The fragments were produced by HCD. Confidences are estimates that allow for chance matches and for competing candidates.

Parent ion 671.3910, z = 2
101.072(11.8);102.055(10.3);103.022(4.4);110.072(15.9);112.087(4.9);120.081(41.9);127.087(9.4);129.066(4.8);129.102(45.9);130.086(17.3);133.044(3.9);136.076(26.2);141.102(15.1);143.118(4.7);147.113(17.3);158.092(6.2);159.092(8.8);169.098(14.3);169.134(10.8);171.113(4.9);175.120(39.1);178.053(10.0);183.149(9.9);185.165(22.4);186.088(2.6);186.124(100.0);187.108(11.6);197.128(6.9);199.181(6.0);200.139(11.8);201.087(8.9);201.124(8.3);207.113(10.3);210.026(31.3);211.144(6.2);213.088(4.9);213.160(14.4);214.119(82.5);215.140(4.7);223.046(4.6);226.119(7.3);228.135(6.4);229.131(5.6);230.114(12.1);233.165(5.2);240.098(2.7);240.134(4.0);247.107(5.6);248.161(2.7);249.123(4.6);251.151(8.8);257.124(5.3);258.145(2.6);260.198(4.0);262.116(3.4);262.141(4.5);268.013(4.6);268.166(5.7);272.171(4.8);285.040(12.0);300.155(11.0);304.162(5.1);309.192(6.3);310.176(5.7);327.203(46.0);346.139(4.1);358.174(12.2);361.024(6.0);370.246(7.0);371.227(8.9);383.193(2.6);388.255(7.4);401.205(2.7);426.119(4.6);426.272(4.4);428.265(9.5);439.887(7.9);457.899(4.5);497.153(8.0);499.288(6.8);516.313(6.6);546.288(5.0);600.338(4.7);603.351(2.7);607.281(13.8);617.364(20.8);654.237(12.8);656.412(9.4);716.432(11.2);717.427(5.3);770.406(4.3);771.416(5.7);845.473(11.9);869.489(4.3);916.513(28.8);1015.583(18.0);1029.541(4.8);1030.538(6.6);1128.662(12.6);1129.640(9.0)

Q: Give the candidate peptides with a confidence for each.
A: NVLVAEVTQQLK 99%

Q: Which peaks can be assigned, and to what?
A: 147.113 -> y(1); 260.198 -> y(2); 388.255 -> y(3); 516.313 -> y(4); 617.364 -> y(5); 716.432 -> y(6); 845.473 -> y(7); 916.513 -> y(8); 1015.583 -> y(9); 1128.662 -> y(10); 214.119 -> b(2); 327.203 -> b(3); 426.272 -> b(4); 129.102 -> y(1)-H2O; 130.086 -> y(1)-NH3; 370.246 -> y(3)-H2O; 371.227 -> y(3)-NH3; 499.288 -> y(4)-NH3; 600.338 -> y(5)-NH3; 309.192 -> b(3)-H2O; 310.176 -> b(3)-NH3; 186.124 -> a(2); 300.155 -> int. VAE; 358.174 -> int. TQQ; 401.205 -> int. AEVT; 101.072 -> Q immonium; 102.055 -> E immonium

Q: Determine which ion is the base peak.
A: Ion a(2) is the peak at m/z 186.124: the first 2 residues (NV), charge 1+, minus CO.

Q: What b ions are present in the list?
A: b2, b3 and b4.

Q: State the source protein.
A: Cullin-3 (CUL3, Q13618), residues 720 to 731.